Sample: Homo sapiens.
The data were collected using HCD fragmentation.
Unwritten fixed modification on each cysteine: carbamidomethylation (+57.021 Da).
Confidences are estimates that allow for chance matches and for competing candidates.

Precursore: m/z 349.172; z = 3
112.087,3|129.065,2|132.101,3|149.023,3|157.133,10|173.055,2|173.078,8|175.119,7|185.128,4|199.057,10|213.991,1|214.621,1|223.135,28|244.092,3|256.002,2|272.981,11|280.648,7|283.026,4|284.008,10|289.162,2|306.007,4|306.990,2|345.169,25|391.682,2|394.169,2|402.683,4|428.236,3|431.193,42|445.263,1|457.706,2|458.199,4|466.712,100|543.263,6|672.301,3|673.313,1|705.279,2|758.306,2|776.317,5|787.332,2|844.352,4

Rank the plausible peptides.
IAGDEDNRR (confidence 0.99)

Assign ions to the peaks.
112.087 -> Imm-R-17, 129.065 -> int AG, 157.133 -> a2, 173.055 -> int GD, 175.119 -> y1, 185.128 -> b2, 214.621 -> y3-17^2, 223.135 -> y3^2, 244.092 -> int AGD, 280.648 -> y4^2, 345.169 -> y5^2, 394.169 -> y6-17^2, 402.683 -> y6^2, 428.236 -> y3-17, 431.193 -> y7^2, 445.263 -> y3, 457.706 -> y8-18^2, 458.199 -> y8-17^2, 466.712 -> y8^2, 543.263 -> y4-17, 672.301 -> y5-17, 787.332 -> y6-17, 844.352 -> y7-17

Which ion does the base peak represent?
m/z 466.712: y8^2, the last 8 residues (AGDEDNRR), charge 2+.